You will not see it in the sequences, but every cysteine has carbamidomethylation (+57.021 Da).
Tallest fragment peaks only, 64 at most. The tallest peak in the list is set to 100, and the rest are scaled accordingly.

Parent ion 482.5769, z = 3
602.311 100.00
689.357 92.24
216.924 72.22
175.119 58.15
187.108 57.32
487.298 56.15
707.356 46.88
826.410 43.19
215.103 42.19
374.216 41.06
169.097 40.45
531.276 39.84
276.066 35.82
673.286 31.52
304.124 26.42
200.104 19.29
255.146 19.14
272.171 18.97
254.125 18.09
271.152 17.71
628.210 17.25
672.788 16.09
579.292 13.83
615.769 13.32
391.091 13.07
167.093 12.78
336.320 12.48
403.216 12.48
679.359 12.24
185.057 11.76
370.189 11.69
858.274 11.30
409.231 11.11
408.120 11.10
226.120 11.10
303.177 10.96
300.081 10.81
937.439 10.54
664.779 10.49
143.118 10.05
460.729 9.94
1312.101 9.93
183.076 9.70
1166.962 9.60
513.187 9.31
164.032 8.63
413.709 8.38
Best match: NRPGPGAGHAQMPR
Assignment confidence: confident, 99%
Other possibilities: nothing close
Modifications: none
Calculated mass: 1444.7106 Da
Bonds covered: 8 of 13
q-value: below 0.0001
From protein: Protein transport protein Sec31A (SEC31A, A0AAA9SZZ0)
Position in protein: 813-826
Taxon: Bos taurus
Precursor neutral mass: 1444.709 Da
Order taken from the database: N1-R2, P3-G6, A7-G8
Peak assignments:
| m/z | ion |
|---|---|
| 175.119 | y1 |
| 200.104 | int. AQ |
| 226.120 | int. PGA |
| 254.125 | b2-NH3 |
| 255.146 | y2-NH3 |
| 271.152 | b2 |
| 272.171 | y2 |
| 370.189 | y6(2+) |
| 403.216 | y3 |
| 413.709 | b9-H2O(2+) |
| 531.276 | y4 |
| 579.292 | b6 |
| 602.311 | y5 |
| 689.357 | b8-H2O |
| 707.356 | b8 |
| 826.410 | b9-H2O |

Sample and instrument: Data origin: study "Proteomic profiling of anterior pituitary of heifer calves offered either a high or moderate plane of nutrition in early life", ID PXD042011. Species of origin: Bos taurus. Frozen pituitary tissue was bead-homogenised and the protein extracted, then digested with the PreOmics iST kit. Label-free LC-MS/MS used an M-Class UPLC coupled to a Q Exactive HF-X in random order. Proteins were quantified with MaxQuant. Sample details: material: anterior pituitary; time: 21 weeks of age. The digestion used trypsin. Fragmentation type: HCD.